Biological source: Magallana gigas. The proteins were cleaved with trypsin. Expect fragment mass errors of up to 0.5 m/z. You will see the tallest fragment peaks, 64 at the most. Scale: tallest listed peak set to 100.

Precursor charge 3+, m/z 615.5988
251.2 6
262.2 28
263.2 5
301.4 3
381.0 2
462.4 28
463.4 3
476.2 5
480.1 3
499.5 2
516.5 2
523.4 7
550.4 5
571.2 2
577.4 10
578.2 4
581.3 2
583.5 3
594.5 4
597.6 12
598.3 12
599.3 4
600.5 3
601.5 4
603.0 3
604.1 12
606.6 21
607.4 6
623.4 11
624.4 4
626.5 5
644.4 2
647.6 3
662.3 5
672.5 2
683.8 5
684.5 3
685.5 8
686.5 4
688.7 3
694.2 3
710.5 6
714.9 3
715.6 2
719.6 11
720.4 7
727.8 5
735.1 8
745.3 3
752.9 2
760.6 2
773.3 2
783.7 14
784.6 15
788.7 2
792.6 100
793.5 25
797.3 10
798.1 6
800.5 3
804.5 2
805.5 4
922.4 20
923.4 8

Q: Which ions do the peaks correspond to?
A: y2 +SR 262.2, y4 +VD 476.2, y5 +F 623.4, y7^2 +YH 462.4, y9^2 +RD 597.6, y12^2 +ADG 719.6, y14^3 +YE 577.4, b8 922.4, b11^2 +YHF 685.5, b12^2 +V 735.1, b13^2 +D 792.6, a2 251.2, y5 iso1 624.4

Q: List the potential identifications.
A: DYEADGRDYHFVDSR, firm, 99%

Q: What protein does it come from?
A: Disks large-like protein 1 (A0A8W8IR75), residues 739 to 753 (not unique: other genes encoding it, 3).

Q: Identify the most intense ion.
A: Identity of m/z 792.6: b13^2 - the first 13 residues (DYEADGRDYHFVD), charge 2+.

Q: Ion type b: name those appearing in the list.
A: b8, b11, b12 and b13.

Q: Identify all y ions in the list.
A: y2, y4, y5, y7, y9, y12 and y14.